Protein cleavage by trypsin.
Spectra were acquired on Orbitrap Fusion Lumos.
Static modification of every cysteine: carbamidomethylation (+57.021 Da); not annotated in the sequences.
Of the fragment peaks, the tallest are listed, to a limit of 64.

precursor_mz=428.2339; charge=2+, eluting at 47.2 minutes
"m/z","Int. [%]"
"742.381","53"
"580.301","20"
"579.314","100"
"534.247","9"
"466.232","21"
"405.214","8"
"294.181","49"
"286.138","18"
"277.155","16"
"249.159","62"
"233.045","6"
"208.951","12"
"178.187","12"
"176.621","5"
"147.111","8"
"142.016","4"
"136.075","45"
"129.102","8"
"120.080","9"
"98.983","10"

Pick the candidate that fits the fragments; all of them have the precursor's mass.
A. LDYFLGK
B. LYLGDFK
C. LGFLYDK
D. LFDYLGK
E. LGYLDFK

B, peptide LYLGDFK. A count of matched b and y ions gives 2 for A, 6 for B, 2 for C, 2 for D and 3 for E.

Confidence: 0.99
Annotation:
| m/z | ion |
|---|---|
| 120.080 | imm. F |
| 129.102 | y1-H2O |
| 136.075 | imm. Y |
| 147.111 | y1 |
| 249.159 | a2 |
| 277.155 | b2 |
| 286.138 | internal LGD |
| 294.181 | y2 |
| 466.232 | y4 |
| 579.314 | y5 |
| 742.381 | y6 |